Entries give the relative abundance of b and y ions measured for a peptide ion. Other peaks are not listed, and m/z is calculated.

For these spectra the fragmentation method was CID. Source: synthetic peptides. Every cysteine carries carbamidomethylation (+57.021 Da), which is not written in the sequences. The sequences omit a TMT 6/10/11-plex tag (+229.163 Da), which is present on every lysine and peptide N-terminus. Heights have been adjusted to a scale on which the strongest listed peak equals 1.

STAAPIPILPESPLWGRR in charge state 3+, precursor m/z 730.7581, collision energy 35
```
(770.461 1.000) "b6",
(560.324 0.660) "b4",
(710.907 0.550) "y12++",
(436.248 0.480) "y7++",
(1097.585 0.350) "y9",
(980.598 0.310) "b8",
(1008.578 0.280) "b17++",
(815.975 0.260) "y14++",
(549.296 0.240) "y9++",
(937.536 0.230) "y17++",
(605.838 0.180) "y10++",
(489.287 0.170) "b3",
(851.494 0.170) "y15++",
(1093.682 0.160) "b9",
(887.012 0.140) "y16++",
(657.377 0.120) "b5",
(871.490 0.080) "y7",
(392.732 0.070) "y6++",
(767.449 0.070) "y13++",
(418.250 0.060) "b2",
(784.458 0.060) "y6",
(1000.532 0.050) "y8",
(1319.777 0.050) "b11",
(317.202 0.040) "b1",
(574.321 0.040) "y4",
(1210.669 0.040) "y10",
(1420.806 0.030) "y12",
(388.242 0.020) "y3",
(687.405 0.020) "y5",
(287.664 0.010) "y4++",
(662.380 0.010) "y11++",
(867.514 0.010) "b7",
(1323.753 0.010) "y11"
```

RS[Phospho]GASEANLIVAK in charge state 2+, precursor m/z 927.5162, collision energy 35
```
(739.882 1.000) "b12++",
(447.313 0.410) "y2",
(376.276 0.390) "y1",
(957.629 0.320) "y7",
(546.381 0.300) "y3",
(1301.763 0.210) "y11",
(886.592 0.200) "y6",
(897.403 0.200) "b6",
(1407.719 0.180) "b11",
(659.465 0.160) "y4",
(1478.757 0.160) "b12",
(1308.651 0.140) "b10",
(772.549 0.130) "y5",
(386.271 0.120) "b1",
(1086.672 0.110) "y8",
(1173.704 0.100) "y9",
(1195.567 0.080) "b9",
(654.829 0.070) "b10++",
(681.328 0.070) "b4",
(968.440 0.060) "b7",
(1082.483 0.050) "b8",
(1244.741 0.050) "y10",
(1468.761 0.050) "y12",
(598.287 0.020) "b9++",
(704.363 0.020) "b11++",
(610.291 0.010) "b3",
(651.385 0.010) "y11++",
(768.360 0.010) "b5"
```

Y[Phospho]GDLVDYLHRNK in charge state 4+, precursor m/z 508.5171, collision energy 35
```
(587.830 1.000) "y7++",
(758.332 0.470) "b4",
(392.243 0.390) "y4++",
(637.364 0.300) "y8++",
(425.245 0.280) "y8+++",
(645.248 0.260) "b3",
(530.221 0.220) "b2",
(462.940 0.200) "y9+++",
(448.785 0.190) "y5++",
(353.880 0.100) "y6+++",
(646.420 0.090) "y3",
(323.714 0.050) "y3++",
(972.428 0.050) "b6",
(857.401 0.040) "b5",
(693.321 0.030) "b9++",
(490.319 0.020) "y2",
(552.598 0.020) "b11+++",
(514.583 0.010) "b10+++"
```

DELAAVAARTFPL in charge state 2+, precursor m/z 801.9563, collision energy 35
```
(687.883 1.000) "b11++",
(1016.589 0.884) "y10",
(729.398 0.860) "b5",
(1129.673 0.721) "y11",
(658.361 0.663) "b4",
(945.552 0.663) "y9",
(474.240 0.628) "b2",
(828.466 0.570) "b6",
(1258.715 0.558) "y12",
(587.324 0.546) "b3",
(775.446 0.546) "y7",
(563.825 0.430) "b9++",
(899.504 0.430) "b7",
(874.515 0.395) "y8",
(736.409 0.349) "b12++",
(345.197 0.337) "b1",
(704.409 0.291) "y6",
(1374.758 0.233) "b11",
(614.348 0.198) "b10++",
(970.541 0.198) "b8",
(633.372 0.116) "y5",
(473.279 0.081) "y9++",
(229.155 0.047) "y2",
(376.223 0.047) "y3",
(1126.642 0.047) "b9",
(1227.689 0.035) "b10"
```

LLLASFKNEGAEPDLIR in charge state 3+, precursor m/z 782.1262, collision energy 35
```
(972.546 1.000) "b14++",
(866.506 0.988) "b12++",
(613.367 0.747) "y5",
(1001.562 0.699) "y16++",
(401.287 0.687) "y3",
(737.955 0.458) "b9++",
(888.478 0.410) "y14++",
(870.468 0.349) "y8",
(852.960 0.337) "y13++",
(569.422 0.289) "b3",
(456.338 0.277) "b2",
(945.020 0.241) "y15++",
(801.985 0.229) "b11++",
(1085.630 0.229) "b16++",
(343.254 0.217) "b1",
(1029.088 0.217) "b15++",
(640.460 0.193) "b4",
(616.413 0.157) "b7++",
(766.466 0.145) "b10++",
(735.909 0.133) "y11++",
(673.434 0.120) "b8++",
(1113.553 0.120) "y10",
(727.492 0.108) "b5",
(809.444 0.096) "y12++",
(742.409 0.060) "y6",
(999.511 0.060) "y9",
(813.446 0.048) "y7",
(874.560 0.036) "b6",
(915.032 0.024) "b13++",
(1602.962 0.024) "b11",
(1732.005 0.024) "b12",
(288.203 0.012) "y2",
(1231.818 0.012) "b7",
(1470.811 0.012) "y11"
```

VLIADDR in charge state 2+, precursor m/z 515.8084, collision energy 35
```
(741.471 1.000) "b5",
(290.146 0.710) "y2",
(856.498 0.260) "b6",
(175.119 0.170) "y1",
(702.378 0.060) "y6",
(329.239 0.050) "b1",
(555.407 0.050) "b3",
(442.323 0.040) "b2",
(626.444 0.040) "b4",
(476.210 0.020) "y4",
(589.294 0.020) "y5"
```

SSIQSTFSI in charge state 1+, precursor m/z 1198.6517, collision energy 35
```
(645.377 1.000) "b4",
(833.457 0.793) "b6",
(517.318 0.586) "b3",
(732.409 0.586) "b5",
(980.525 0.586) "b7",
(1067.557 0.414) "b8",
(404.234 0.310) "b2",
(682.341 0.017) "y6"
```

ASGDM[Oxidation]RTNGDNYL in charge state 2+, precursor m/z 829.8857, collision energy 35
```
(560.288 1.000) "b4",
(625.785 0.620) "b10++",
(1099.484 0.490) "y9",
(764.338 0.190) "b12++",
(682.807 0.090) "b11++",
(301.207 0.030) "b1",
(863.424 0.030) "b6",
(388.239 0.020) "b2",
(445.261 0.020) "b3",
(539.761 0.020) "b8++",
(952.448 0.020) "y8",
(1271.532 0.020) "y11",
(1358.564 0.020) "y12",
(707.323 0.010) "b5",
(796.347 0.010) "y7",
(1250.563 0.010) "b10"
```

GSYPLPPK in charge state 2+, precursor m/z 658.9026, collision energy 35
```
(570.381 1.000) "y3",
(747.424 0.690) "b5",
(537.287 0.530) "b3",
(376.276 0.420) "y1",
(780.518 0.380) "y5",
(374.224 0.160) "b2",
(473.328 0.140) "y2",
(634.340 0.090) "b4",
(943.581 0.070) "y6",
(683.465 0.050) "y4",
(287.192 0.040) "b1",
(1030.613 0.030) "y7",
(844.477 0.020) "b6",
(472.294 0.010) "y6++"
```

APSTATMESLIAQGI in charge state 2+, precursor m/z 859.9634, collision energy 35
```
(701.419 1.000) "y7",
(1331.708 0.757) "b11",
(614.387 0.459) "y6",
(1218.624 0.378) "b10",
(1402.745 0.324) "b12",
(388.219 0.243) "y4",
(485.292 0.216) "b3",
(657.377 0.216) "b5",
(301.207 0.189) "b1",
(758.425 0.189) "b6",
(1018.508 0.189) "b8",
(501.303 0.162) "y5",
(586.340 0.135) "b4",
(830.462 0.135) "y8",
(1418.720 0.135) "y14",
(889.465 0.108) "b7",
(317.182 0.081) "y3",
(1105.540 0.081) "b9",
(961.502 0.054) "y9",
(1062.550 0.054) "y10",
(1234.635 0.027) "y12"
```